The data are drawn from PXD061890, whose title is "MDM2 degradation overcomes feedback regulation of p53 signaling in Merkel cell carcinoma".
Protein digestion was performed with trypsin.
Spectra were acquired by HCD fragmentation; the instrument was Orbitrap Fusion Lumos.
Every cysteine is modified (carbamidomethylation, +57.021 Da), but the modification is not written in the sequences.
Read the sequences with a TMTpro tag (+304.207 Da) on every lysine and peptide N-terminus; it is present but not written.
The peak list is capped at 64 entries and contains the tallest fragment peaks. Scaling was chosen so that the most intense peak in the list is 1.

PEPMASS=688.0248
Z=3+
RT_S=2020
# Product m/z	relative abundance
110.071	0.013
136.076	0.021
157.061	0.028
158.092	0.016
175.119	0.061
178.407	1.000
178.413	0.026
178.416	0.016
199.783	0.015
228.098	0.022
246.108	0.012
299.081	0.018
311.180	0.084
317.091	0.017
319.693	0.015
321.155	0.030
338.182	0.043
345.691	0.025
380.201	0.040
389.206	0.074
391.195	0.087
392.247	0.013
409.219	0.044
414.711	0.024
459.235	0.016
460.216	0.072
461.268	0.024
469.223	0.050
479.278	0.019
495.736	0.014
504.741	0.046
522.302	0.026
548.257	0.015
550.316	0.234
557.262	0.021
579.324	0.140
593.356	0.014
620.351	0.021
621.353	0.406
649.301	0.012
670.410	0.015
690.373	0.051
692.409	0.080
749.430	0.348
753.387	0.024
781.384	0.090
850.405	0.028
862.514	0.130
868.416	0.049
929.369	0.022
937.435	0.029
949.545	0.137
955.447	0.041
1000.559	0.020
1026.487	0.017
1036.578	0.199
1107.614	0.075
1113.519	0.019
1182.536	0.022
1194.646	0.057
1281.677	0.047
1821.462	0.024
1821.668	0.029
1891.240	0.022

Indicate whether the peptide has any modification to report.
The answer is no.

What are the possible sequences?
1) SSAACSSASSLGLGLAYR (prob. 0.99)

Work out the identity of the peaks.
immonium Y = 136.08 | y1-NH3 = 158.09 | y1 = 175.12 | internal SSA-H2O = 228.10 | internal SSA = 246.11 | y2-NH3 = 321.16 | y2 = 338.18 | b1 = 392.25 | y3 = 409.22 | b2-H2O = 461.27 | b2 = 479.28 | y4 = 522.30 | b3 = 550.32 | y5 = 579.32 | a4 = 593.36 | b4 = 621.35 | y6 = 692.41 | y7 = 749.43 | a5 = 753.39 | b5 = 781.38 | b6-H2O = 850.41 | y8 = 862.51 | b6 = 868.42 | b7-H2O = 937.44 | y9 = 949.55 | b7 = 955.45 | b8 = 1026.49 | y10 = 1036.58 | y11 = 1107.61 | b9 = 1113.52 | b10-H2O = 1182.54 | y12 = 1194.65 | y13 = 1281.68

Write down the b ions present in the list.
b1, b2, b3, b4, b5, b6, b7, b8 and b9.

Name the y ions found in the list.
y1, y2, y3, y4, y5, y6, y7, y8, y9, y10, y11, y12 and y13.

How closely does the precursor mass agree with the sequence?
A theoretical m/z of 688.0235 puts the error at +2.0 ppm.

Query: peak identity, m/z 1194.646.
m/z 1194.646: y12, the last 12 residues (SASSLGLGLAYR), charge 1+.